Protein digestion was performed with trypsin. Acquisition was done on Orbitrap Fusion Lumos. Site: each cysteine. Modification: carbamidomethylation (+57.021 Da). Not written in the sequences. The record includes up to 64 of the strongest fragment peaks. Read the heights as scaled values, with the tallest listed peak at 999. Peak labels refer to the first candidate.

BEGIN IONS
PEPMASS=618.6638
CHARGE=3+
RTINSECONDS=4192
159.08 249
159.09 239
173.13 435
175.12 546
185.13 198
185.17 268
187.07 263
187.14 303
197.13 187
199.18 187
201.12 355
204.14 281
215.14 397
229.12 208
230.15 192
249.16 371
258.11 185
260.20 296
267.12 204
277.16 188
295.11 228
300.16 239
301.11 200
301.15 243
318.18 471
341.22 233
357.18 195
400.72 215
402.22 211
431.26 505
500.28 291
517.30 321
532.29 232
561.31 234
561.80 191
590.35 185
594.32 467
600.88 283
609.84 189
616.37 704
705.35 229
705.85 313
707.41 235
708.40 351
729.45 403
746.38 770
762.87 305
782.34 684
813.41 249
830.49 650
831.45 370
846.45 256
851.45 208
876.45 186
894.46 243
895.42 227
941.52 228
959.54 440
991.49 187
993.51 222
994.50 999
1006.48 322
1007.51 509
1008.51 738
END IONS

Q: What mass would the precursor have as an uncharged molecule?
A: By the relation M = (m/z − 1.00728) × 3, M is 1852.970 Da.

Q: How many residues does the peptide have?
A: Its length is 15 residues.

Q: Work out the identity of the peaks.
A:
260.20	y2
267.12	a2
295.11	b2
341.22	LVQ internal
357.18	VQE internal
500.28	y4-NH3
517.30	y4
616.37	y5
729.45	y6
782.34	b6
830.49	y7
895.42	b7
941.52	y8-H2O
959.54	y8

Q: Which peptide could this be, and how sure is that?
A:
1. M(+15.99)FTKEEIETLVQEIK - 90%